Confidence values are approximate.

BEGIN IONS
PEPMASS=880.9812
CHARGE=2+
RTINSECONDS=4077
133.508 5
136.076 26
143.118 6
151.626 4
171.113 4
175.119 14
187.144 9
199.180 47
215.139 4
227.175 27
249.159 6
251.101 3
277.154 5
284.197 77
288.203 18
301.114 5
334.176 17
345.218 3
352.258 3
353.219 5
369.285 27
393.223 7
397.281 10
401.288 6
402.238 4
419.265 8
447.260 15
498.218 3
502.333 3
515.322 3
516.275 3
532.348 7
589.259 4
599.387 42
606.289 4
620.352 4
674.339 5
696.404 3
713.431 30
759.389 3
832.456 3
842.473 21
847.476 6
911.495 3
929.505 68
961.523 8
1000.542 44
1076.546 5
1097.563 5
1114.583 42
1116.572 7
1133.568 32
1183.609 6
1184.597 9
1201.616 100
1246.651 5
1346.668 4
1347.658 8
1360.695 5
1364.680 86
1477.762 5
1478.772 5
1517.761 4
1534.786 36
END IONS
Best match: LIGLYSNASENPTILR, probability 99%
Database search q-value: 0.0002
From protein: HYDIN/VesB/CFA65-like Ig-like domain-containing protein (PBR_1633, D8DVM6)
Residues: 100-115
Residues the ladder does not order: none
Labelled peaks: 175.119 is y_1 +R, 288.203 is y_2 +L, 401.288 is y_3 +I, 502.333 is y_4 +T, 599.387 is y_5 +P, 713.431 is y_6 +N, 842.473 is y_7 +E, 929.505 is y_8 +S, 1000.542 is y_9 +A, 1114.583 is y_10 +N, 1201.616 is y_11 +S, 1364.680 is y_12 +Y, 1477.762 is y_13 +L, 1534.786 is y_14 +G, 227.175 is b_2 +LI, 284.197 is b_3 +G, 397.281 is b_4 +L, 832.456 is b_8, 696.404 is y_6-NH3, 911.495 is y_8-H2O, 1097.563 is y_10-NH3, 1183.609 is y_11-H2O, 1184.597 is y_11-NH3, 1346.668 is y_12-H2O, 1347.658 is y_12-NH3, 1517.761 is y_14-NH3, 759.389 is y_14-NH3^2+, 199.180 is a_2, 369.285 is a_4, 143.118 is internal IG-CO, 171.113 is internal IG, 187.144 is internal TI-CO, 215.139 is internal TI, 249.159 is internal LY-CO, 251.101 is internal YS, 277.154 is internal LY, 334.176 is internal GLY, 447.260 is internal IGLY, 136.076 is immonium Y, 1478.772 is y_13 isotope

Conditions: Derived from Segatella baroniae B14. Recorded for this sample: strain: B14; material: cells; medium: M2-B. The peptides result from digestion with trypsin. These are HCD spectra acquired on Q Exactive HF.